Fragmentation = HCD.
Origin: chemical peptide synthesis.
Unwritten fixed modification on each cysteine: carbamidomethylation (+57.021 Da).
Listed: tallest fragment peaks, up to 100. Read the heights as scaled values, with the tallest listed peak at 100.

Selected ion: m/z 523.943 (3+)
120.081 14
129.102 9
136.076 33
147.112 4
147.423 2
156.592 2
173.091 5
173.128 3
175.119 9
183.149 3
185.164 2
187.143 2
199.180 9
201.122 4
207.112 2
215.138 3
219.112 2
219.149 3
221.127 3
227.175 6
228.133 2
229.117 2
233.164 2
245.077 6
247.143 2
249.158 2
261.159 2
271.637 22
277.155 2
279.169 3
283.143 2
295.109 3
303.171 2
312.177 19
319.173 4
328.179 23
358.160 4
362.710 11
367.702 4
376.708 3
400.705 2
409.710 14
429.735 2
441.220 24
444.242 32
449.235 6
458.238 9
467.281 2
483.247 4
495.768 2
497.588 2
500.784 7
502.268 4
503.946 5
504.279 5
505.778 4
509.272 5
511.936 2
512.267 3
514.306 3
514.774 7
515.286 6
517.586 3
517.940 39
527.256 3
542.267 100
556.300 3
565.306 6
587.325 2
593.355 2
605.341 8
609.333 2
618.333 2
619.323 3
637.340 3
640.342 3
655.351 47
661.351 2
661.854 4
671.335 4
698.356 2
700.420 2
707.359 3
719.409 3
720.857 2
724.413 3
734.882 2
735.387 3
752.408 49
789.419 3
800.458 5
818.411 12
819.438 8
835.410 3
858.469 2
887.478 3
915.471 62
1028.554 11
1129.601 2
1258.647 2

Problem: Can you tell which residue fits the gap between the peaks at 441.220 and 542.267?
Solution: The observed gap, 101.047, agrees with the residue mass of threonine (T), 101.048.

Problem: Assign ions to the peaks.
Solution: 175.119 -> y1 +R, 312.177 -> y2 +H, 156.592 -> y2++, 441.220 -> y3 +E, 542.267 -> y4 +T, 271.637 -> y4++, 655.351 -> y5 +L, 328.179 -> y5++, 818.411 -> y6 +Y, 409.710 -> y6++, 483.247 -> y7++ +F, 661.351 -> y10++ +RLS, 734.882 -> y11++ +F, 605.341 -> b5, 303.171 -> b5++, 752.408 -> b6 +F, 376.708 -> b6++, 915.471 -> b7 +Y, 458.238 -> b7++, 1028.554 -> b8 +L, 1129.601 -> b9 +T, 565.306 -> b9++, 1258.647 -> b10 +E, 698.356 -> b11++ +H, 637.340 -> y5-H2O, 319.173 -> y5-H2O++, 400.705 -> y6-H2O++, 587.325 -> b5-H2O, 735.387 -> b6-NH3, 367.702 -> b6-H2O++, 449.235 -> b7-H2O++, 505.778 -> b8-H2O++, 556.300 -> b9-H2O++, 221.127 -> a2, 724.413 -> a6, 887.478 -> a7, 517.940 -> parent-H2O+++, 173.128 -> internal LS-CO, 187.143 -> internal LT-CO, 201.122 -> internal LS, 215.138 -> internal LT, 249.158 -> internal YL-CO, 277.155 -> internal YL, 120.081 -> imm F, 136.076 -> imm Y

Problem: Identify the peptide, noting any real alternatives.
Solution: TFRLSFYLTEHR, very strong, 99%

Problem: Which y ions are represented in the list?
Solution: y1, y2, y3, y4, y5, y6, y7, y10 and y11.

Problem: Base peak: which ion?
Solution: m/z 542.267 represents y4, namely the last 4 residues (TEHR), charge 1+.

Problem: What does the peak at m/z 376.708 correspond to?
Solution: The m/z 376.708 peak is b6++, meaning the first 6 residues (TFRLSF), charge 2+.

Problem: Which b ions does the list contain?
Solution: b5, b6, b7, b8, b9, b10 and b11.